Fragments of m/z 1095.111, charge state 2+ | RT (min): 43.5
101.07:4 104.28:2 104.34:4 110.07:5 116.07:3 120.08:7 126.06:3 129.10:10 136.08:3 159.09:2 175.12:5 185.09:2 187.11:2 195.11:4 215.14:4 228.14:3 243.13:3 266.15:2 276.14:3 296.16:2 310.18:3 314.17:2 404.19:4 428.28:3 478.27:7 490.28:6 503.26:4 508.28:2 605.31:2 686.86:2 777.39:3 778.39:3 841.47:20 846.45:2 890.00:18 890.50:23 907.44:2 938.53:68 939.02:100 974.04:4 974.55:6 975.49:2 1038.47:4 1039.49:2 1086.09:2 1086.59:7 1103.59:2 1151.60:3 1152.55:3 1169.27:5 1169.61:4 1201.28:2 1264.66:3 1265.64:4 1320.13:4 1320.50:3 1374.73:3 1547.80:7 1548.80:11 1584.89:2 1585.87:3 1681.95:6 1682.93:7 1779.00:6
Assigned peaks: 175.12 = y1, 490.28 = y4, 605.31 = y5, 846.45 = y7, 975.49 = y8, 1103.59 = y9, 1374.73 = y12, 1681.95 = y15, 841.47 = y15(2+), 1779.00 = y16, 890.00 = y16(2+), 938.53 = y17(2+), 974.04 = y18(2+), 243.13 = b2, 314.17 = b3, 508.28 = b5, 1584.89 = b15, 296.16 = b3-H2O, 1682.93 = b16-NH3, 215.14 = a2, 1086.09 = p-H2O(2+), 1086.59 = p-NH3(2+), 266.15 = internal APP, 101.07 = imm Q, 890.50 = y16(2+)+i, 939.02 = y17(2+)+i
First choice: ELAPPPPLSAIKEQIDIMAR, very high, 99%
Formula: C98H165N25O29S
Share of listed intensity explained: 68%
Cleavages seen: 11 of 19
Protein match: PpiC-type peptidyl-prolyl cis-trans isomerase (Amuc_0289, B2UMS5)
Neutral mass: 2188.207 Da
Stretches of unproven order: E1-L2, P6-L8, S9-I11, Q14-I15, I17-A19

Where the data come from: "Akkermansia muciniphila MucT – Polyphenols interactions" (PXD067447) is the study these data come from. This sample is of Akkermansia muciniphila ATCC BAA-835 origin. The sample: strain: MucT (ATCC BAA-835); material: cells; medium: basal medium; treatment: vehicle control; time: 21 h. Digestion enzyme: trypsin. Recorded with HCD fragmentation (instrument: Orbitrap Exploris 480).